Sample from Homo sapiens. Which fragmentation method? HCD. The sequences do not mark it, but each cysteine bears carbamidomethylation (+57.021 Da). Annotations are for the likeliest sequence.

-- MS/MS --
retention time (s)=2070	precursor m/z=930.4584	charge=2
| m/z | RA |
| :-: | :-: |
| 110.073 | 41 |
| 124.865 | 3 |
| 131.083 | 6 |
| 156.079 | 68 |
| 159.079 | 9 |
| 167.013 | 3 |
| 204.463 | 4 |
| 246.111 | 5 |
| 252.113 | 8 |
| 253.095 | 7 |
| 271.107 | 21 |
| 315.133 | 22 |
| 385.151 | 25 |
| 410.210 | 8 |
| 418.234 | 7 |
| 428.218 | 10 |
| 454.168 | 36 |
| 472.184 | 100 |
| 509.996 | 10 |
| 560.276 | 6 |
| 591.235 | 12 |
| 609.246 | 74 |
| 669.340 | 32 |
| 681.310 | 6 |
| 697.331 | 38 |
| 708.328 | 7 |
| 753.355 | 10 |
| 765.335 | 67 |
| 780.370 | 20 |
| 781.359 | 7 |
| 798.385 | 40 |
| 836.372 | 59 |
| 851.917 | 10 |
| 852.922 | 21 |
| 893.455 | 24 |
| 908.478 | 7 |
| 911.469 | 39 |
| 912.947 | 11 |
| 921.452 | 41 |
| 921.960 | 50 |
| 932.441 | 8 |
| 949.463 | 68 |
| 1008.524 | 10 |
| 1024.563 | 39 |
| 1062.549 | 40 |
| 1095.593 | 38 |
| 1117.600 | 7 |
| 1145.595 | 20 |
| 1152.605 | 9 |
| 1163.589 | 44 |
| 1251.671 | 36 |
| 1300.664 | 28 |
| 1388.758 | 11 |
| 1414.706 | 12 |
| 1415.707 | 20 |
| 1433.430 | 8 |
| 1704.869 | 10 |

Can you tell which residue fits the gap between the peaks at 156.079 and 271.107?
They sit 115.028 apart, and that matches aspartate (D) (residue mass 115.027).

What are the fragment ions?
{"y1 +H": 156.079, "y2 +D": 271.107, "y3 +N": 385.151, "y4 +S": 472.184, "y5 +H": 609.246, "y7 +GV": 765.335, "y8 +A": 836.372, "y9 +L": 949.463, "y10 +I": 1062.549, "y11 +T": 1163.589, "y12 +H": 1300.664, "y13 +N": 1414.706, "b2 +SA": 159.079, "b3 +S": 246.111, "b6 +SLN": 560.276, "b7 +H": 697.331, "b8 +T": 798.385, "b9 +I": 911.469, "b10 +L": 1024.563, "b11 +A": 1095.593, "b12 +G": 1152.605, "b13 +V": 1251.671, "b14 +H": 1388.758, "b17 +SND": 1704.869, "b17(2+)": 852.922, "y2-H2O": 253.095, "y4-H2O": 454.168, "y5-H2O": 591.235, "y9-NH3": 932.441, "y11-H2O": 1145.595, "b4-H2O": 315.133, "b5-H2O": 428.218, "b8-H2O": 780.370, "b8-NH3": 781.359, "b9-H2O": 893.455, "a2": 131.083, "a7": 669.340, "precursor-H2O(2+)": 921.452, "precursor-NH3(2+)": 921.960, "int NH": 252.113, "Imm-H": 110.073, "y13 isotope": 1415.707}

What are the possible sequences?
SASSLNHTILAGVHSNDH
Assignment confidence: almost certain

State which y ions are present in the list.
y1, y2, y3, y4, y5, y7, y8, y9, y10, y11, y12 and y13.

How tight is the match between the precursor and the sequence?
+5.4 ppm, based on a calculated m/z of 930.4534.

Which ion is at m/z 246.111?
m/z 246.111: b3, the first 3 residues (SAS), charge 1+.